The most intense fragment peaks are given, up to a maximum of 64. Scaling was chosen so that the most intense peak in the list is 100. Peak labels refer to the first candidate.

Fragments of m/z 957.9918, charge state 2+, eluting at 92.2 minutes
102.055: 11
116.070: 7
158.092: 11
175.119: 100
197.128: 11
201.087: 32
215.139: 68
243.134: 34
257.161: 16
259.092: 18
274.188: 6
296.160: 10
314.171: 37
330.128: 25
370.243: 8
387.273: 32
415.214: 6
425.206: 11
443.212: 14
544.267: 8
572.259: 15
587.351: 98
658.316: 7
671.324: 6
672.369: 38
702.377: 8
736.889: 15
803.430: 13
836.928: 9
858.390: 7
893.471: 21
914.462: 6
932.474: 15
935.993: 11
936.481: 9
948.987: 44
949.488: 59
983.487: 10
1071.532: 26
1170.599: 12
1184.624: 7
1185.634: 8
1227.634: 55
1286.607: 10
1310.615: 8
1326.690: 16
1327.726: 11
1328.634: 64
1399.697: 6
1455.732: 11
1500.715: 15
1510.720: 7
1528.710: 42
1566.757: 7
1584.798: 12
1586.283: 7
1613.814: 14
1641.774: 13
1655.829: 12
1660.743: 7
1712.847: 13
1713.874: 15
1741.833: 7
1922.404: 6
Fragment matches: {"102.055": "a1", "158.092": "y1-NH3", "175.119": "y1", "201.087": "internal-AE", "215.139": "a2", "243.134": "b2", "257.161": "y2-NH3", "259.092": "internal-EE", "274.188": "y2", "296.160": "b3-H2O", "314.171": "b3", "330.128": "internal-AEE", "370.243": "y3-NH3", "387.273": "y3", "425.206": "b4-H2O", "443.212": "b4", "572.259": "b5", "587.351": "y5", "671.324": "b6", "672.369": "y12++", "702.377": "y6", "736.889": "y13++", "803.430": "y7", "836.928": "y15++", "893.471": "y16++", "914.462": "y8-H2O", "932.474": "y8", "948.987": "precursor-H2O++", "949.488": "precursor-NH3++", "1071.532": "y9-NH3", "1170.599": "y10-NH3", "1227.634": "y11-NH3", "1310.615": "b12-H2O", "1326.690": "y12-NH3", "1328.634": "b12", "1455.732": "y13-NH3", "1500.715": "a14", "1510.720": "b14-H2O", "1528.710": "b14", "1584.798": "y14-NH3", "1655.829": "y15-NH3"}
Candidate sequences:
#1 ELAEEVGVRETDAELVR, probability 0.99
Modifications: none; Elemental formula: C80H135N23O31; Monoisotopic mass: 1913.9694 Da; Precursor error: -0.2 ppm; Explained intensity: 84%; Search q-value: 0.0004; Neutral mass: 1913.969 Da; Order taken from the database: G7-R9, A13-E14

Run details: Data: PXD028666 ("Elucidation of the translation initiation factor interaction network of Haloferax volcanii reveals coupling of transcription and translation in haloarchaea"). In terms of species, the sample is from Haloferax volcanii. Recorded for this sample: material: cytoplasmic extract, nickel affinity eluate; extract: His6-tag co-affinity isolation, tryptic digest. Protein digestion was performed with trypsin. Which instrument and fragmentation? LTQ Orbitrap Velos and HCD.